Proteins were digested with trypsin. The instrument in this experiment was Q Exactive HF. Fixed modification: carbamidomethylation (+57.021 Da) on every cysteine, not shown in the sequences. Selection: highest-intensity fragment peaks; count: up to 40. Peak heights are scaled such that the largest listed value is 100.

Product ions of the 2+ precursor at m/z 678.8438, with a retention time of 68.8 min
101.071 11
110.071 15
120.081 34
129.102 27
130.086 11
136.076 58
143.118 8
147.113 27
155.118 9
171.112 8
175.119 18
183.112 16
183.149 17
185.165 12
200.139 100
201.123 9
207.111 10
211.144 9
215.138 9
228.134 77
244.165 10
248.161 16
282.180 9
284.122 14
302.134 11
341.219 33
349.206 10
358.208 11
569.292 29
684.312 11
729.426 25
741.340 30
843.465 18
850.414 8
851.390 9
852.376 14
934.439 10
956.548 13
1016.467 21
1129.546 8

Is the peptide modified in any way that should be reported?
None.

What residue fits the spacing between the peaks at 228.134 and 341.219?
The residue mass of leucine or isoleucine (L/I) is 113.084, which matches the gap of 113.085.

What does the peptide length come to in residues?
Number of residues: 12.

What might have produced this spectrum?
NLIFQGDGYTTK (confidence 0.99)

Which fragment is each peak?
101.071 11 imm. Q
110.071 15 unknown
120.081 34 imm. F
129.102 27 y1-H2O
130.086 11 y1-NH3
136.076 58 imm. Y
143.118 8 unknown
147.113 27 y1
155.118 9 unknown
171.112 8 unknown
175.119 18 unknown
183.112 16 unknown
183.149 17 unknown
185.165 12 unknown
200.139 100 a2
201.123 9 unknown
207.111 10 unknown
211.144 9 unknown
215.138 9 unknown
228.134 77 b2
244.165 10 unknown
248.161 16 y2
282.180 9 unknown
284.122 14 unknown
302.134 11 unknown
341.219 33 b3
349.206 10 y3
358.208 11 unknown
569.292 29 y5
684.312 11 y6
729.426 25 unknown
741.340 30 y7
843.465 18 unknown
850.414 8 unknown
851.390 9 y8-H2O
852.376 14 y8-NH3
934.439 10 unknown
956.548 13 unknown
1016.467 21 y9
1129.546 8 y10

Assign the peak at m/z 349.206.
Peak at m/z 349.206, assigned y3: the last 3 residues (TTK), charge 1+.

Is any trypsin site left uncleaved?
Count: 0.